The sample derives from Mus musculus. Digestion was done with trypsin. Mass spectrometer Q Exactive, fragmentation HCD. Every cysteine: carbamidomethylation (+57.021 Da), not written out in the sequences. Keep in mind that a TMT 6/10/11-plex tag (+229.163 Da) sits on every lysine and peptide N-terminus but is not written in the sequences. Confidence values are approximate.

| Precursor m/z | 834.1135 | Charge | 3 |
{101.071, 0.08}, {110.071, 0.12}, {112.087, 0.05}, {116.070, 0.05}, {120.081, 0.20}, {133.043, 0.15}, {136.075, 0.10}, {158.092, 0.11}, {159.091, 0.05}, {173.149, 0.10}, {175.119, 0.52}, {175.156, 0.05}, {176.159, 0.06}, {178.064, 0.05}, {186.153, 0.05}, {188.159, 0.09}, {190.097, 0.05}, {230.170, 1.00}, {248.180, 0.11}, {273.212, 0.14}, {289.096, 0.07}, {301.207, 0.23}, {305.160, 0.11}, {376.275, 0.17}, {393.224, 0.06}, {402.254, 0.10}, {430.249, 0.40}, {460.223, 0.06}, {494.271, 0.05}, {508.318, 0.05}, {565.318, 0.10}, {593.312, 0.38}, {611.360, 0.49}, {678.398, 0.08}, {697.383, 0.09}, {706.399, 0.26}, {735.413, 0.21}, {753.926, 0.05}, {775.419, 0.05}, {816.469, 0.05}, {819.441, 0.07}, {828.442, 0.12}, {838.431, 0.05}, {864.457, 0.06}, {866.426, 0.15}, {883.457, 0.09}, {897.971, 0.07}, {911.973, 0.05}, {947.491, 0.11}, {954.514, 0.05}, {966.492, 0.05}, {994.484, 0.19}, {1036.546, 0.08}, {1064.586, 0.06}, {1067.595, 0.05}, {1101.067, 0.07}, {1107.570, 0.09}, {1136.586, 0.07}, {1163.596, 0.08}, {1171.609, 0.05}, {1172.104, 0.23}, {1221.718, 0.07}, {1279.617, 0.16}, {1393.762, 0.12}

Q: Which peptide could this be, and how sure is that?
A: AEYLCQIGDKEGALTAFR (0.99)

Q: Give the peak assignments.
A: 101.071 -> imm(Q), 112.087 -> imm(R-NH3), 120.081 -> imm(F), 133.043 -> imm(C(cam)), 136.075 -> imm(Y), 158.092 -> y1-NH3, 175.119 -> y1, 230.170 -> intact tag, 273.212 -> a1, 289.096 -> internal CQ, 301.207 -> b1, 305.160 -> y2-NH3, 393.224 -> y3, 402.254 -> a2, 430.249 -> b2, 494.271 -> y4, 565.318 -> a3, 593.312 -> b3, 611.360 -> y9^2, 678.398 -> y6, 697.383 -> y11^2, 706.399 -> b4, 735.413 -> y7, 753.926 -> y12^2, 828.442 -> precursor-NH3^3, 838.431 -> a5, 864.457 -> y8, 866.426 -> b5, 883.457 -> b11^2, 897.971 -> y14^2, 911.973 -> b12^2, 947.491 -> b13^2, 954.514 -> y15^2, 966.492 -> a6, 994.484 -> b6, 1107.570 -> b7, 1221.718 -> y9, 1279.617 -> b9, 1393.762 -> y11

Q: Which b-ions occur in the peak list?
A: b1, b2, b3, b4, b5, b6, b7, b9, b11, b12 and b13.

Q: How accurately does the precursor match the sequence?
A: Compared with the calculated m/z (834.1139), the error amounts to -0.4 ppm.